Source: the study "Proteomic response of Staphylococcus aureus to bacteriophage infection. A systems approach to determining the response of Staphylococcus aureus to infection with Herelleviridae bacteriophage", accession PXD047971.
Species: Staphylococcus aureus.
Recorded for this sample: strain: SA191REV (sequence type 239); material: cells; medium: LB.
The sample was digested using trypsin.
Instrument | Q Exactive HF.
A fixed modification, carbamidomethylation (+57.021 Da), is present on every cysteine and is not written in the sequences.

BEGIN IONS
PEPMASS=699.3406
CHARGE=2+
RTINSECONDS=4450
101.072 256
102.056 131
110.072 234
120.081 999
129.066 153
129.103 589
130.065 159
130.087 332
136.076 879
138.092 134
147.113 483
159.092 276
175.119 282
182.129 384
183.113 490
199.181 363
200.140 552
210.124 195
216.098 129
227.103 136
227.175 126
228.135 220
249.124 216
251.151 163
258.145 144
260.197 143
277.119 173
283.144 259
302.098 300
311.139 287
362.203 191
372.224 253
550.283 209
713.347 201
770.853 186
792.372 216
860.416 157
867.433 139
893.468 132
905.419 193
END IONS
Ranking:
  QVFYFYSTSQK (prob. 99%)
Error: +0.2 ppm; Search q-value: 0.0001; From protein: HTH-type transcriptional regulator SarV (sarV, Q99S05); Observed mass: 1396.667 Da
Fragment matches: {"147.11": "y1", "362.20": "y3", "550.28": "y5", "713.35": "y6", "860.42": "y7", "228.14": "b2", "129.10": "y1-H2O", "130.09": "y1-NH3", "258.15": "y2-NH3", "210.12": "b2-H2O", "101.07": "a1", "200.14": "a2", "216.10": "int. SQ", "283.14": "int. FY-CO", "311.14": "int. FY", "120.08": "Imm-F", "136.08": "Imm-Y"}